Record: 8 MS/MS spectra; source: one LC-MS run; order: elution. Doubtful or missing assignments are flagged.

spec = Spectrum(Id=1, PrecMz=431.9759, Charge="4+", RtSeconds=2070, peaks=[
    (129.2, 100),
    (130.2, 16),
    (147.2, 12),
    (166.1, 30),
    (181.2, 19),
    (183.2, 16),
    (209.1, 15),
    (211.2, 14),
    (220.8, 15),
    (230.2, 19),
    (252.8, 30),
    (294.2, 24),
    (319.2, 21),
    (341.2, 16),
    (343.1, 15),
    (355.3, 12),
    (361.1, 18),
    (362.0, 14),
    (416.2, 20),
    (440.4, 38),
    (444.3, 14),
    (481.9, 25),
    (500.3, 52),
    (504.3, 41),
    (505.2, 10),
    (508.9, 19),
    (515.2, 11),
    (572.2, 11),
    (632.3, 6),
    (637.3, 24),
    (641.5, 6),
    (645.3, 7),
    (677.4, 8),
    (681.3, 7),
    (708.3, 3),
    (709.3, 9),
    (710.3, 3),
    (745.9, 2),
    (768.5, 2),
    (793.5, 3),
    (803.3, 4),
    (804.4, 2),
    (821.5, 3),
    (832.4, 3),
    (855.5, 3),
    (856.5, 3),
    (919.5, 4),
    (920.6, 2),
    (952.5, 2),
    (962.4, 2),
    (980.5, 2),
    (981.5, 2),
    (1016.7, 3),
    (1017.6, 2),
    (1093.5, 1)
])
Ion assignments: 147.2 (y1 +K); 294.2 (y2 +M(ox)); 504.3 (y4 +PI); 252.8 (y4²⁺); 632.3 (y5 +K); 832.4 (y7 +SL); 919.5 (y8 +S); 1016.7 (y9 +P); 508.9 (y9²⁺); 641.5 (y12²⁺ +AGH); 444.3 (b4); 515.2 (b5 +A); 572.2 (b6 +G); 709.3 (b7 +H); 355.3 (b7²⁺); 980.5 (b10 +PSS); 1093.5 (b11 +L); 440.4 (b13³⁺ +KP); 129.2 (y1-H2O); 962.4 (b10-H2O); 481.9 (b10-H2O²⁺); 416.2 (a4); 681.3 (a7); 505.2 (y4 iso1); 710.3 (b7 iso1); 920.6 (y8 iso1); 1017.6 (y9 iso1)
Putative peptide: (ac)-VMGNAGHPSSLKPIM(ox)K (85%)
Modified residues: acetylation on the N-terminus and oxidation on M15
Elemental formula: C74H125N21O22S2
Matched intensity: 55%
Residues the ladder does not order: V1-N4

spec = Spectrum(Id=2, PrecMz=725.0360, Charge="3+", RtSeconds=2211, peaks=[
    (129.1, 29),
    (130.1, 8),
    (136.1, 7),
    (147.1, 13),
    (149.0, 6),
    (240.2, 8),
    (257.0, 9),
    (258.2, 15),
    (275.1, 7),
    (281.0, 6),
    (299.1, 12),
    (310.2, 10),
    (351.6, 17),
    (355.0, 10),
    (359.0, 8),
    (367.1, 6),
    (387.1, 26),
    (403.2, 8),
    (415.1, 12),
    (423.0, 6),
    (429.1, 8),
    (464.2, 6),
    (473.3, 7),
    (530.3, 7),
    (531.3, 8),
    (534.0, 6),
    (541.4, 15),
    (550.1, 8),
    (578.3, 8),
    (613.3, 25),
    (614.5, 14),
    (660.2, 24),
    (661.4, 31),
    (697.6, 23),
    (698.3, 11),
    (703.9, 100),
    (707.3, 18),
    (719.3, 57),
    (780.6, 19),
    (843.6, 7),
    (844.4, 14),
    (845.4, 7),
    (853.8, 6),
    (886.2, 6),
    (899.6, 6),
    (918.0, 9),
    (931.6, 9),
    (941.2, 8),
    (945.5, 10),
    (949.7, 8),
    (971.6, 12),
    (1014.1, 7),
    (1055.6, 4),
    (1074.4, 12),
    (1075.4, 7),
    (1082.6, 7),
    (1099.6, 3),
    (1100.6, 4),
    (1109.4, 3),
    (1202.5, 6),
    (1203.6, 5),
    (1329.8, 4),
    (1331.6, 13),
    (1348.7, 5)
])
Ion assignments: 147.1 (y1 +K); 275.1 (y2 +Q); 403.2 (y3 +Q); 613.3 (y5 +PL); 971.6 (y8 +EKT); 1099.6 (y9 +Q); 550.1 (y9²⁺); 1329.8 (y11 +TE); 931.6 (y16²⁺); 351.6 (b5²⁺); 387.1 (b6²⁺ +A); 844.4 (b7 +A); 945.5 (b8 +T); 473.3 (b8²⁺); 1074.4 (b9 +E); 1202.5 (b10 +Q); 1331.6 (b11 +E); 780.6 (b13²⁺ +KT); 1014.1 (b17²⁺); 258.2 (y2-NH3); 1082.6 (y9-NH3); 541.4 (y9-H2O²⁺); 941.2 (b16-H2O²⁺); 719.3 (precursor-H2O³⁺); 845.4 (b7 iso1); 1075.4 (b9 iso1); 1203.6 (b10 iso1)
Putative peptide: (ac)-IRDQM(ox)AATEQEKTPLQQK (55%)

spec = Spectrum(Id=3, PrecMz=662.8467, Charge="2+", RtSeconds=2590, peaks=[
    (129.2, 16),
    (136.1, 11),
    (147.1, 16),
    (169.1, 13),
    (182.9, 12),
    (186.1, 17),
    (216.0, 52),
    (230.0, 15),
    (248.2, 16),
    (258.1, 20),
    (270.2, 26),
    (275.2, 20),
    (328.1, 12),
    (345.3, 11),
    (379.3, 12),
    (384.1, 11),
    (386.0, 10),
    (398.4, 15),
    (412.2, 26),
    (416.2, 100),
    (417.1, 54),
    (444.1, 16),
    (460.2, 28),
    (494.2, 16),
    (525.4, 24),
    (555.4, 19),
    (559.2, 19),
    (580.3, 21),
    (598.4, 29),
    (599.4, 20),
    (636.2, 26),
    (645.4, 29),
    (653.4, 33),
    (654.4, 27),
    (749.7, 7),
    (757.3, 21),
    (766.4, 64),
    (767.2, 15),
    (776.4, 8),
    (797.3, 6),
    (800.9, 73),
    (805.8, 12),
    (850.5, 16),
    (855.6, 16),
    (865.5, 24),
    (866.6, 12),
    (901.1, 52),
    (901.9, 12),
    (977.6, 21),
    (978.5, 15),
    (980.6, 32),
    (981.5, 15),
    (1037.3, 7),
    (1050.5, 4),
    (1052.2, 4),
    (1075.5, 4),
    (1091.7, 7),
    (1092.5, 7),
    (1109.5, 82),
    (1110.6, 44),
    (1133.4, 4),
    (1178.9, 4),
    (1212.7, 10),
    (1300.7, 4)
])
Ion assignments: 147.1 (y1 +K); 275.2 (y2 +Q); 412.2 (y3 +H); 525.4 (y4 +L); 653.4 (y5 +Q); 766.4 (y6 +L); 865.5 (y7 +V); 980.6 (y8 +D); 1109.5 (y9 +E); 555.4 (y9²⁺); 216.0 (b2 +SQ); 345.3 (b3 +E); 460.2 (b4 +D); 559.2 (b5 +V); 1050.5 (b9); 258.1 (y2-NH3); 1091.7 (y9-H2O); 1092.5 (y9-NH3); 328.1 (b3-NH3); 767.2 (y6 iso1); 866.6 (y7 iso1); 981.5 (y8 iso1); 1110.6 (y9 iso1)
Putative peptide: SQEDVLQLHQK (99%)
Modified residues: none
Elemental formula: C56H93N17O20
Matched intensity: 42%
Termini: one end was not made by the enzyme
Residues the ladder does not order: S1-Q2

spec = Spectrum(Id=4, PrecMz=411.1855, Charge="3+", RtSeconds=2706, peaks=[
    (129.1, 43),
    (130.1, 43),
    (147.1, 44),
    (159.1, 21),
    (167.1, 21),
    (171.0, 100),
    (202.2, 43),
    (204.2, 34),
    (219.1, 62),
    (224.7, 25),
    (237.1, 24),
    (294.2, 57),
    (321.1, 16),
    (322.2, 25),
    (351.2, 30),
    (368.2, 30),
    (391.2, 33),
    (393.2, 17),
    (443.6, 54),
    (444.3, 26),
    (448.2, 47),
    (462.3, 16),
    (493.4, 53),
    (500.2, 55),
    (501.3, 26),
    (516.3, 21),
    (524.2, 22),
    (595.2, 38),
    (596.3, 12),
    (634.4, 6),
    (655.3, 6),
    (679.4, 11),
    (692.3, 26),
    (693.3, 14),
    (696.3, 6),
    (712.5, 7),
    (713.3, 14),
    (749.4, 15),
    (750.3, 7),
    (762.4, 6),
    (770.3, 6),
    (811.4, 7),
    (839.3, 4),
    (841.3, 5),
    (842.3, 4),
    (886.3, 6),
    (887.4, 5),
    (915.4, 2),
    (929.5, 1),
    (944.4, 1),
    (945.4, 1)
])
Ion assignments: 147.1 (y1 +K); 294.2 (y2 +F); 391.2 (y3 +P); 462.3 (y4 +A); 692.3 (y6 +DD); 886.3 (y7 +H(cam)); 443.6 (y7²⁺); 493.4 (y8²⁺ +V); 655.3 (b5); 770.3 (b6 +D); 841.3 (b7 +A); 129.1 (y1-H2O); 219.1 (a2); 693.3 (y6 iso1); 842.3 (b7 iso1)
Putative peptide: DMVH(cam)DDAPFK (35%); or DMVHDD(cam)APFK (20%); or DMVHD(cam)DAPFK (15%)
The doubt is over which residue is modified.

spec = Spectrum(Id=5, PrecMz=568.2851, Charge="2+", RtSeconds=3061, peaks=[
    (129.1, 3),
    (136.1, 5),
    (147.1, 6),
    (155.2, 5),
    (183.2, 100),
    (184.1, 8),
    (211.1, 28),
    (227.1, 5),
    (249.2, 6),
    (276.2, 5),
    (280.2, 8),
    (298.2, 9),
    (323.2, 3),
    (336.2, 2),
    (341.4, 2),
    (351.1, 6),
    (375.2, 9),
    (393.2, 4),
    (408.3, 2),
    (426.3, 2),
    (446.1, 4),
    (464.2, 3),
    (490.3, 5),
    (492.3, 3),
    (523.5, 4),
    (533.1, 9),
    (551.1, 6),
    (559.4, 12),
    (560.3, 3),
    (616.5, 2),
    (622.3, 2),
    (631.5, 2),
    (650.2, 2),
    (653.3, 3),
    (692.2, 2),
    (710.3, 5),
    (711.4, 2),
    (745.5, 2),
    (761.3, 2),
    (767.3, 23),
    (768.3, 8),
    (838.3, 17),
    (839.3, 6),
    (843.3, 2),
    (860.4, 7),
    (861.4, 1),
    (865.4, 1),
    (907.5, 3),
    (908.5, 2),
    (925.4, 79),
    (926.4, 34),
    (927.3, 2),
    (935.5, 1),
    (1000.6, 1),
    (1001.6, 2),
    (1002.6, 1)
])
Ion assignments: 147.1 (y1 +K); 276.2 (y2 +E); 375.2 (y3 +V); 490.3 (y4 +D); 653.3 (y5 +Y); 710.3 (y6 +G); 767.3 (y7 +G); 838.3 (y8 +A); 925.4 (y9 +S); 211.1 (b2 +(+26)-AL); 298.2 (b3 +S); 426.3 (b5 +AG); 761.3 (b8 +GYD); 860.4 (b9 +V); 129.1 (y1-H2O); 907.5 (y9-H2O); 280.2 (b3-H2O); 351.1 (b4-H2O); 408.3 (b5-H2O); 183.2 (a2); 559.4 (precursor-H2O²⁺); 136.1 (imm(Y)); 711.4 (y6 iso1); 768.3 (y7 iso1); 839.3 (y8 iso1); 861.4 (b9 iso1); 926.4 (y9 iso1)
Putative peptide: (+26)-ALSAGGYDVEK (65%)

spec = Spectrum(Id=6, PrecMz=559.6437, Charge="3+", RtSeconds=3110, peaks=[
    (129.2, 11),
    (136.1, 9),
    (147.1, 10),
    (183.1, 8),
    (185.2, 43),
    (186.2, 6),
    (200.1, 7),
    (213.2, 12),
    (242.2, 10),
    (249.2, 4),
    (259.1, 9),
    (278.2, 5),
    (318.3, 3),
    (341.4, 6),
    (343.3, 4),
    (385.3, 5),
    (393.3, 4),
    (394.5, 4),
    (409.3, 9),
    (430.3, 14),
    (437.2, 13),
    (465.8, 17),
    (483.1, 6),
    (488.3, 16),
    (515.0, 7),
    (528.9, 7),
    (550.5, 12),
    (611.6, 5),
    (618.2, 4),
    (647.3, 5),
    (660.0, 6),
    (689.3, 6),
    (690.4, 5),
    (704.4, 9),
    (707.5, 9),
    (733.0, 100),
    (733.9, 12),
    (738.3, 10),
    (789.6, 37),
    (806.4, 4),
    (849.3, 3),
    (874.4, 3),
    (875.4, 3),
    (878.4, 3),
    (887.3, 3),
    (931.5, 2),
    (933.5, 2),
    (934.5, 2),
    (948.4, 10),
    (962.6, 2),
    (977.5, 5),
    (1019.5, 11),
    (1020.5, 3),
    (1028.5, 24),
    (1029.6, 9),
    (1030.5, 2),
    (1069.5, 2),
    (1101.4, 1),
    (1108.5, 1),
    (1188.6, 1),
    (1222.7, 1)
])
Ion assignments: 147.1 (y1 +K); 278.2 (y2 +M); 488.3 (y4 +PI); 1028.5 (y9); 515.0 (y9²⁺); 1222.7 (y11 +GH); 647.3 (y12²⁺ +A); 704.4 (y13²⁺ +N); 733.0 (y14²⁺ +G); 789.6 (y15²⁺ +L); 213.2 (b2 +VL); 948.4 (b10); 129.2 (y1-H2O); 437.2 (b5-H2O); 465.8 (b10-H2O²⁺); 185.2 (a2); 242.2 (a3); 1029.6 (y9 iso1)
Putative peptide: VLGNAGHPS(fo)SLKPIMK (45%); or VLGNAGHPSS(fo)LKPIMK (45%)
The doubt is over which residue is modified.

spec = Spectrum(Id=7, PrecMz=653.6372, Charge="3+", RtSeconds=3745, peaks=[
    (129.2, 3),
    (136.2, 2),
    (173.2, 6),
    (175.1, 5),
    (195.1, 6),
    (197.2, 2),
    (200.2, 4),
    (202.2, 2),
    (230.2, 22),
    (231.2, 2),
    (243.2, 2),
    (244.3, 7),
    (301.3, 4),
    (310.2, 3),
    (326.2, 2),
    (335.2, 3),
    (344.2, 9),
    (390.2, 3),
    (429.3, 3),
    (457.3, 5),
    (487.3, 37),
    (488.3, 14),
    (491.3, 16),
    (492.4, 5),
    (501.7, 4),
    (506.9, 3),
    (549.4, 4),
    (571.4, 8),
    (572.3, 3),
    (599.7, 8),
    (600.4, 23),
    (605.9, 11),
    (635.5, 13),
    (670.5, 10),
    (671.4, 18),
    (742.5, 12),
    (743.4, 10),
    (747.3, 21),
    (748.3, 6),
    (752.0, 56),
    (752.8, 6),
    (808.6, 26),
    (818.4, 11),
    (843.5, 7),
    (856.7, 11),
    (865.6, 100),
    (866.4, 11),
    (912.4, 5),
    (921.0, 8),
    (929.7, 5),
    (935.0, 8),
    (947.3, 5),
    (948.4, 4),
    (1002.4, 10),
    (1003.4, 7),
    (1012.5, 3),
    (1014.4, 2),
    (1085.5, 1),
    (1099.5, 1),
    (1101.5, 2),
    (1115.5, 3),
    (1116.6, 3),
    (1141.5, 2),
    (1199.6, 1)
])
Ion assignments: no assignments
Putative peptide: unknown

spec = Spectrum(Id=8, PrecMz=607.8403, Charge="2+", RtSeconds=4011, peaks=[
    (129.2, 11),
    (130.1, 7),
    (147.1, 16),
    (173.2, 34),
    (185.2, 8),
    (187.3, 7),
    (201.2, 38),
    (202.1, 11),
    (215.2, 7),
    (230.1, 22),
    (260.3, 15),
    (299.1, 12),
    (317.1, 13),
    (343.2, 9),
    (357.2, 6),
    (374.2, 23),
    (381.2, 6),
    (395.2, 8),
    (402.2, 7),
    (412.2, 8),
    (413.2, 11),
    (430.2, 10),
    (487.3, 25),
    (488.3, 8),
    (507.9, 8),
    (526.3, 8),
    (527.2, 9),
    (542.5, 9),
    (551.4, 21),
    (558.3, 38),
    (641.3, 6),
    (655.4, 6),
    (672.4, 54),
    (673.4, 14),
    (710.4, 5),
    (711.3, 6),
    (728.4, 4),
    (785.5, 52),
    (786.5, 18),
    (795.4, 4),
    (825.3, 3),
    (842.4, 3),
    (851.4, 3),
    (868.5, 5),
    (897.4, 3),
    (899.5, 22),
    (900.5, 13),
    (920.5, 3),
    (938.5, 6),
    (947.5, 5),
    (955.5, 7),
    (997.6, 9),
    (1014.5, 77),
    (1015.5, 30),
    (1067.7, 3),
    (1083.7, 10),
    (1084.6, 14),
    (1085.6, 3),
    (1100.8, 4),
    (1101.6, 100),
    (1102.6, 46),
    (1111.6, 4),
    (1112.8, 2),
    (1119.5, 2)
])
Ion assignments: 147.1 (y1 +K); 260.3 (y2 +I); 374.2 (y3 +N); 487.3 (y4 +L); 558.3 (y5 +A); 672.4 (y6 +N); 785.5 (y7 +L); 899.5 (y8 +N); 1014.5 (y9 +N(deam)); 507.9 (y9²⁺); 1101.6 (y10 +S); 551.4 (y10²⁺); 201.2 (b2 +IS); 430.2 (b4 +N(deam)N); 728.4 (b7 +LNA); 955.5 (b9 +LN); 129.2 (y1-H2O); 357.2 (y3-NH3); 655.4 (y6-NH3); 997.6 (y9-NH3); 1084.6 (y10-NH3); 299.1 (b3-NH3); 412.2 (b4-H2O); 413.2 (b4-NH3); 526.3 (b5-NH3); 710.4 (b7-H2O); 711.3 (b7-NH3); 938.5 (b9-NH3); 173.2 (a2); 402.2 (a4); 488.3 (y4 iso1); 673.4 (y6 iso1); 786.5 (y7 iso1); 900.5 (y8 iso1); 1015.5 (y9 iso1); 1085.6 (y10-NH3 iso1); 1102.6 (y10 iso1)
Putative peptide: ISN(deam)NLNALNIK (65%); or ISNN(deam)LNALNIK (30%)
The doubt is over which residue is modified.

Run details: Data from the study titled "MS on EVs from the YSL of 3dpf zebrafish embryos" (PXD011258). The sample material stems from Danio rerio. Recorded for this sample: material: extracellular vesicles. enzyme=trypsin. Data were collected with HCD fragmentation on LTQ Orbitrap. Fragment masses are of low resolution, good to about 0.5 m/z.